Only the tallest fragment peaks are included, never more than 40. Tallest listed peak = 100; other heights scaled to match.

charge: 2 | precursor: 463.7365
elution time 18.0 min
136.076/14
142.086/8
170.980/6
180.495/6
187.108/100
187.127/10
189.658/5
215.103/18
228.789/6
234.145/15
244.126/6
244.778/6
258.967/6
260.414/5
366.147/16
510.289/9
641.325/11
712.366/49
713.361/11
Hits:
- DVAMYISK | 0.99
PTMs: none
Molecular formula: C41H67N9O13S
Calculated mass: 925.4579 Da
Precursor error: +0.6 ppm
Explained intensity: 76%
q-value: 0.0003
Protein match: Glutamate decarboxylase (CPZ25_017700, A0A4P9CDW7)
Protein positions: 352-359
Organism: Eubacterium maltosivorans
Precursor neutral mass: 925.458 Da
Matched peaks: a2 187.108; y6 712.366; b2 215.103; int(AMY) 366.147; y2 234.145; imm. Y 136.076; y5 641.325; y4 510.289

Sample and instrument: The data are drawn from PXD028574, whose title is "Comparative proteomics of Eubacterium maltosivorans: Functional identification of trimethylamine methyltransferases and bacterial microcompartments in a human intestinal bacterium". The sample material stems from Eubacterium maltosivorans. Recorded for this sample: material: cells; medium: basal medium with 2.5 g/L peptone and 2.5 g/L yeast extract; treatment: carnitine; dose: 20 mM; time: late exponential phase. The peptides result from digestion with trypsin. Fragmentation was carried out by HCD, with Orbitrap Exploris 480 as the instrument.